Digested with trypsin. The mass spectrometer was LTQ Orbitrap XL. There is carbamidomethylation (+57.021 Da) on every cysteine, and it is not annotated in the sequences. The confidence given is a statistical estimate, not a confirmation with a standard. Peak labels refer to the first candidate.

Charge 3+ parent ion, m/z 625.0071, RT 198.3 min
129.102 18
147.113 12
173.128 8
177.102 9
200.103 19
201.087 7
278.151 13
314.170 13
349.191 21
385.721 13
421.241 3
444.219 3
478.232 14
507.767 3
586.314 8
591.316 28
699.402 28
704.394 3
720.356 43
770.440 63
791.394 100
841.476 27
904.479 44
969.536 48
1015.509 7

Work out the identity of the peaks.
- 147.113: y1+
- 278.151: y2+
- 349.191: y3+
- 478.232: y4+
- 591.316: y5+
- 720.356: y6+
- 791.394: y7+
- 904.479: y8+
- 586.314: b5+
- 699.402: b6+
- 770.440: b7+
- 385.721: b7++
- 841.476: b8+
- 421.241: b8++
- 969.536: b9+
- 129.102: y1-H2O+
- 1015.509: y9-NH3+
- 507.767: y9-H2O++
- 200.103: int(AQ)
- 201.087: int(AE)
- 314.170: int(LAE)

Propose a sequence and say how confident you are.
KLEQSLAAQLAELEAMK, near certain

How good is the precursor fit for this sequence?
The theoretical m/z is 625.0082, which gives an error of -1.7 ppm.